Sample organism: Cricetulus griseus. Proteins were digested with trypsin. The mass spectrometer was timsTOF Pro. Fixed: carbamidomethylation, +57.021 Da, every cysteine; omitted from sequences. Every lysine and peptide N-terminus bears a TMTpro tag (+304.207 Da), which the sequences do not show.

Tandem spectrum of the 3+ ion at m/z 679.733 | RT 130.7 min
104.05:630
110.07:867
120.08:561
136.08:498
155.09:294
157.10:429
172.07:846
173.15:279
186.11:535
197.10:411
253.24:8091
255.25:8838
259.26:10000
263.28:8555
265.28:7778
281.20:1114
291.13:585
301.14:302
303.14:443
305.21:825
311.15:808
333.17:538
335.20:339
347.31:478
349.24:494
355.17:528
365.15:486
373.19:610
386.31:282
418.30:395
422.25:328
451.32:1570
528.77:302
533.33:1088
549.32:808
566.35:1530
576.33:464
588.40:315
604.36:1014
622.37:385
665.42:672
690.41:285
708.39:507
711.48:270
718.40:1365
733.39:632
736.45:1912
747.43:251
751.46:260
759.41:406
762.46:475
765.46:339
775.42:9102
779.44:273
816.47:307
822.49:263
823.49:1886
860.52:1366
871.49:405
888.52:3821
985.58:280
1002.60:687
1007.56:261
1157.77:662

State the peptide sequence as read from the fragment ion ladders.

The precursor has m/z 679.733 and charge 3+, which gives a neutral mass of 2036.177 Da.

Here is the y series, read from the C-terminus and starting from water plus a proton (19.018):
y1 451.32: +432.30 = K(+304.21)
y2 566.35: +115.03 = D
y3 665.42: +99.07 = V
y4 736.45: +71.03 = A
y5 823.49: +87.04 = S
From the last y ion up to MH+: 1213.69 = a gap, not read here

b ladder, starting at 1.007 for a proton, read from the N-terminus:
b1 418.30: +417.29 = L/I with the terminal +304.21
b2 533.33: +115.03 = D
b3 604.36: +71.03 = A
b4 718.40: +114.04 = N
b5 775.42: +57.02 = G
b6 888.52: +113.10 = L/I

Joining the ladders at b 888.52 and y 823.49: 326.18 = a gap, not read here

From these steps alone: LDANGL[gap 326.18]SAVDK. L stands for leucine or isoleucine, which have the same mass.

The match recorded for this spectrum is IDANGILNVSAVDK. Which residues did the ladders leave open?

LNV accounts for the 326.18 gap (calc. 326.195).
Total: 2036.176 Da calculated, 2036.177 Da from the precursor.

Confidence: near certain
Peak annotations:
  305.21 intact tag
  418.30 b1
  451.32 y1
  533.33 b2
  549.32 y2-NH3
  566.35 y2
  604.36 b3
  665.42 y3
  690.41 a4
  718.40 b4
  736.45 y4
  747.43 a5
  775.42 b5
  823.49 y5
  860.52 a6
  871.49 b6-NH3
  888.52 b6